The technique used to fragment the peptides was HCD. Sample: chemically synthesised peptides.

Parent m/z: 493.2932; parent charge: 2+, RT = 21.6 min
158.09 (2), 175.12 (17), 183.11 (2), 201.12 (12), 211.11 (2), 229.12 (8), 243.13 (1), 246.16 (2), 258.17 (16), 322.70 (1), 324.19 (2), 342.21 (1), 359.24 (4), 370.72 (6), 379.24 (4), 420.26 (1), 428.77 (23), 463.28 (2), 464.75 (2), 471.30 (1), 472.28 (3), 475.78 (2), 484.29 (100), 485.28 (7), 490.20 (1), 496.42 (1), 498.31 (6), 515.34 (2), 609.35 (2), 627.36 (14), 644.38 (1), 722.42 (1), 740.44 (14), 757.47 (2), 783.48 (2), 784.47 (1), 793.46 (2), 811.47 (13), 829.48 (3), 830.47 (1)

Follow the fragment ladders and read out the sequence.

A neutral mass of 984.572 Da follows from the precursor at m/z 493.2932 with charge 2+.

Start at 19.018 (water plus a proton) and follow the y series from the C-terminus:
y1 175.12: +156.10 = R
y2 246.16: +71.04 = A
y3 359.24: +113.08 = L/I
y4 515.34: +156.10 = R
y5 644.38: +129.04 = E
y6 757.47: +113.09 = L/I
Last y ion to whole peptide (MH+): 228.11 = perhaps D + L/I, or E + V, or M + P (order unknown)

Starting from a proton (1.007), the b series reads from the N-terminus:
b2 229.12: +228.11 = perhaps D + L/I, or E + V, or M + P (order unknown)
b3 342.21: +113.09 = L/I
b5 627.36: +285.15 = perhaps E + R, or V + W (order unknown)
b6 740.44: +113.08 = L/I
b7 811.47: +71.03 = A
The gap from the last b ion to the whole peptide (MH+, less water) is 156.10, which corresponds to R

Reading, N- to C-terminus: (228.11 Da)LERLAR (unresolved stretches are given as masses). Read L as L or I.

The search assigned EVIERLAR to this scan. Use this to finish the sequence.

228.11 = EV (calculated 228.111)
Calculated mass 984.572 Da; observed 984.572 Da.

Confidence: 99%
Fragment annotation: y1 at 175.12 | y2 at 246.16 | y3 at 359.24 | y4 at 515.34 | y4++ at 258.17 | y5 at 644.38 | y5++ at 322.70 | y6 at 757.47 | y6++ at 379.24 | y7++ at 428.77 | b2 at 229.12 | b3 at 342.21 | b5 at 627.36 | b6 at 740.44 | b6++ at 370.72 | b7 at 811.47 | y1-NH3 at 158.09 | y4-NH3 at 498.31 | y7-NH3++ at 420.26 | b2-H2O at 211.11 | b3-H2O at 324.19 | b6-H2O at 722.42 | b7-H2O at 793.46 | a2 at 201.12 | prec-H2O++ at 484.29 | internal IE at 243.13